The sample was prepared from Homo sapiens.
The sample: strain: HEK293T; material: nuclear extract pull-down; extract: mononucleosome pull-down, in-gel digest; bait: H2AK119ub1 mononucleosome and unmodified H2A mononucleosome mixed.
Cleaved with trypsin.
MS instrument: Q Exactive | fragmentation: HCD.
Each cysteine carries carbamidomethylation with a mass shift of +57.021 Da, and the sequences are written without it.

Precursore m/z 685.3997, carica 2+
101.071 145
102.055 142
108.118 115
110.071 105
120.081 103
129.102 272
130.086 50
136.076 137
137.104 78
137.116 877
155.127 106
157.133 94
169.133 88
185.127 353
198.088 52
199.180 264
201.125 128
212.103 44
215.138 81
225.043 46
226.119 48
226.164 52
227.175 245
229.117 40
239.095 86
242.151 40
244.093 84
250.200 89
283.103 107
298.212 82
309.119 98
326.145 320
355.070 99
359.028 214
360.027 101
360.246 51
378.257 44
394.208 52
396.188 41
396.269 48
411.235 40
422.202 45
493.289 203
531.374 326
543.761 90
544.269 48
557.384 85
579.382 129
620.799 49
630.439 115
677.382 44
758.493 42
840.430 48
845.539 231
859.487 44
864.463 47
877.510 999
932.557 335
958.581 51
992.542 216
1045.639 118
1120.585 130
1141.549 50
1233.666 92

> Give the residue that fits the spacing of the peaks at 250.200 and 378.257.
Here the gap is 128.057, a match for glutamine (Q) with its residue mass of 128.059.

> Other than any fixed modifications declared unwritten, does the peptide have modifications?
Yes, report a heavy SILAC label on K1 and a heavy SILAC label on R12.

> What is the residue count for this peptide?
Residue count: 12.

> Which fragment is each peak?
185.127 is y1, 298.212 is y2, 579.382 is y5, 877.510 is y8, 992.542 is y9, 1120.585 is y10, 1233.666 is y11, 250.200 is b2, 378.257 is b3, 493.289 is b4, 677.382 is b6, 859.487 is y8-H2O, 360.246 is b3-H2O, 396.188 is int PSNP, 101.071 is imm Q

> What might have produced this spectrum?
K(+8.01)LQDPSNPAIIR(+10.01)
Conf.: 0.99